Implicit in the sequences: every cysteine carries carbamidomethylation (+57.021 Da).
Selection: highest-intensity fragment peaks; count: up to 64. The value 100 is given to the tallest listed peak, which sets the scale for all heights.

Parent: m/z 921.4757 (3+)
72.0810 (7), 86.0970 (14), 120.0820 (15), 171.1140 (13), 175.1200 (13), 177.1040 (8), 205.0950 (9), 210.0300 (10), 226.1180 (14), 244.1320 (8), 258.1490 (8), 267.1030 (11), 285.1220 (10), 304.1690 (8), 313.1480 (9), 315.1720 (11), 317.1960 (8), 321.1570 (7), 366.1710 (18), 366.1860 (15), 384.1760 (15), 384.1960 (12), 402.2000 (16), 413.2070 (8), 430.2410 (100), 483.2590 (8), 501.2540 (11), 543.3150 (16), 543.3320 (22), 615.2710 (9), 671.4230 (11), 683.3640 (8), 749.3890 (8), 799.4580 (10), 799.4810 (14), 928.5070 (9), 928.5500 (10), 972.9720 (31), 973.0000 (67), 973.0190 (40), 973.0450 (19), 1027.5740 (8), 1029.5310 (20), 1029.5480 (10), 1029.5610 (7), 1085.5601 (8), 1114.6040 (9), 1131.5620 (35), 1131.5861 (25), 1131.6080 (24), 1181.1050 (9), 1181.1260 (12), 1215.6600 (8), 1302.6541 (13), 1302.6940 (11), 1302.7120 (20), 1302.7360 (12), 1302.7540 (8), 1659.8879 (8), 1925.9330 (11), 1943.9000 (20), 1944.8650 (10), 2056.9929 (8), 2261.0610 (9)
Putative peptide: GSVSAVGFLPTSGGGWSTSVEQKLPGTR
Probability: 99%
Calculated monoisotopic mass: 2761.4035 Da
Error: +0.6 ppm
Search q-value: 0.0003
From protein: Peptidase S8 and S53, subtilisin, kexin, sedolisin (SGL43_05262, A0ABM9H3L1)
Protein positions: 828-855
Taxon: Streptomyces globisporus
Precursor neutral mass: 2761.405 Da
Residues whose order the peaks leave open: G1-V3, S4-A5, G7-F8, P10-W16, P25-T27
Annotated peaks:
175.12  y1+
430.24  y4+
543.33  y5+
671.42  y6+
799.48  y7+
928.51  y8+
1027.57  y9+
1114.60  y10+
1215.66  y11+
1302.69  y12+
973.00  y19++
1029.53  y20++
1131.59  y22++
1181.11  y23++
244.13  b3+
402.20  b5+
315.17  y3-H2O+
413.21  y4-NH3+
226.12  b3-H2O+
313.15  b4-H2O+
483.26  b6-H2O+
1085.56  b12-H2O+
171.11  int. AV
72.08  imm(V)
86.10  imm(L/I)
120.08  imm(F)

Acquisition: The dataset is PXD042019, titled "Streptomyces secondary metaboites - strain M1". Sample organism: Streptomyces globisporus. Conditions of this sample: strain: M1 (rhizosphere isolate); material: mycelium (intracellular proteins); time: 3 days; extract: tryptic/Lys-C peptides of TCA-precipitated protein. Proteolysis was carried out with trypsin. The mass spectrometer used for acquisition was TripleTOF 5600.